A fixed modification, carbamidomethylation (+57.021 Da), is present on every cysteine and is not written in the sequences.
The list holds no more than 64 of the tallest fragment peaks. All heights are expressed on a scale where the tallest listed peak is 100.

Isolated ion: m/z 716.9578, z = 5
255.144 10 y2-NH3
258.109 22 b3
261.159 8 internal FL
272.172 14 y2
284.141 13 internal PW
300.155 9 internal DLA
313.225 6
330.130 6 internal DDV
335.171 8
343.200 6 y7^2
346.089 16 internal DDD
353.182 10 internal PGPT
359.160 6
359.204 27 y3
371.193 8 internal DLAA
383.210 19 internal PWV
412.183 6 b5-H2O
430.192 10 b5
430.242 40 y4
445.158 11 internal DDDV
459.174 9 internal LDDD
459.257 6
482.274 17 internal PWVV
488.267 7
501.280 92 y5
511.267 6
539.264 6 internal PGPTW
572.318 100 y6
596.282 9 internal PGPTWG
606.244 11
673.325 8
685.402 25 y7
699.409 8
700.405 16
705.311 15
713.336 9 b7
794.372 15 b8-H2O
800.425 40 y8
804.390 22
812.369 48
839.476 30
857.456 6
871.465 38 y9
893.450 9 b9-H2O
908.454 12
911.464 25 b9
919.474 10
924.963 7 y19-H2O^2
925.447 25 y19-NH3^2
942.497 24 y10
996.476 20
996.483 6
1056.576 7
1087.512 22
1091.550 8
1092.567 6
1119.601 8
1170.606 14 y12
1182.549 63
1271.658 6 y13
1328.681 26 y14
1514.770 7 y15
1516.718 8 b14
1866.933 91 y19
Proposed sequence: AADATPWVVFLDDDVVPGPTWGTDLAADLAAASPR
Est. probability: 0.99
PTMs: none
Precursor mass error: +0.1 ppm
Observed mass: 3579.753 Da
Order not shown by the fragments: A1-D3, A4-T5, P6-W7, F10-D14, P17-T20, D24-L25, P34-R35

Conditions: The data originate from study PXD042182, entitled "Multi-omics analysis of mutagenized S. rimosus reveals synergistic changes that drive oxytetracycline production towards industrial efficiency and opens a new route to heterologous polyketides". Sample from Streptomyces rimosus subsp. rimosus. Conditions of this sample: material: cells. The digestion used trypsin. The peptides were measured on Q Exactive HF. Where isotope peaks gave a fragment's charge, it was converted to its singly charged m/z.